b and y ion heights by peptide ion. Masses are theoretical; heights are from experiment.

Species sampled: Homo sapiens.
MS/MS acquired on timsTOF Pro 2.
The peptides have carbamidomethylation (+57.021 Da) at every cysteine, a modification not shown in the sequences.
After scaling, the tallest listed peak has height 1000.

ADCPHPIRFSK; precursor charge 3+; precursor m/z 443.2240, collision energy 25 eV
347.102|357 "b3+"
374.229|516 "y6++"
442.759|516 "y7++"
537.314|428 "y4+"
571.300|385 "y9++"
628.814|1000 "y10++"
650.398|282 "y5+"
747.451|670 "y6+"
884.510|571 "y7+"
981.563|206 "y8+"

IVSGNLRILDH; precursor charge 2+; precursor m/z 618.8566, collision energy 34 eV
213.160|722 "b2+"
271.104|200 "y2+"
471.256|152 "b5+"
497.272|287 "y4+"
584.340|87 "b6+"
653.373|635 "y5+"
740.441|174 "b7+"
766.457|96 "y6+"
853.525|291 "b8+"
937.521|365 "y8+"
966.609|344 "b9+"
1024.553|1000 "y9+"
1081.636|426 "b10+"
1123.622|383 "y10+"

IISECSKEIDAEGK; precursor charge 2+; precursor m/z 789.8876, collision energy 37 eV
227.175|640 "b2+"
404.214|816 "y4+"
519.241|728 "y5+"
632.325|248 "y6+"
761.368|456 "y7+"
889.463|696 "y8+"
947.450|600 "b8+"
976.495|312 "y9+"
1060.534|512 "b9+"
1136.525|600 "y10+"
1175.561|1000 "b10+"
1246.598|264 "b11+"
1265.568|216 "y11+"
1352.600|384 "y12+"
1375.641|176 "b12+"
1432.662|288 "b13+"

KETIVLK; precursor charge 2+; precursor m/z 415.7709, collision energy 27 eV
260.197|1000 "y2+"
359.193|213 "b3+"
359.265|653 "y3+"
472.277|449 "b4+"
472.349|347 "y4+"
571.345|611 "b5+"
573.397|417 "y5+"
684.429|347 "b6+"
702.440|926 "y6+"

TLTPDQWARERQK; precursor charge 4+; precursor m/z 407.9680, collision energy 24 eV
316.187|432 "b3+"
431.272|214 "y3+"
487.270|444 "y7++"
528.266|90 "b5+"
551.299|665 "y8++"
608.813|1000 "y9++"
657.339|649 "y10++"
707.863|264 "y11++"
787.453|357 "y6+"

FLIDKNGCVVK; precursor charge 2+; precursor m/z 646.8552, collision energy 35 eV
489.271|1000 "b4+"
562.302|451 "y5+"
676.345|263 "y6+"
731.409|361 "b6+"
804.440|323 "y7+"
919.467|631 "y8+"
1032.551|308 "y9+"

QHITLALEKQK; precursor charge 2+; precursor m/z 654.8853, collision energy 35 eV
266.125|1000 "b2+"
275.171|389 "y2+"
379.209|466 "b3+"
403.266|321 "y3+"
480.257|380 "b4+"
532.309|457 "y4+"
645.393|50 "y5+"
664.378|339 "b6+"
716.430|461 "y6+"
829.514|339 "y7+"
930.562|330 "y8+"
1043.646|602 "y9+"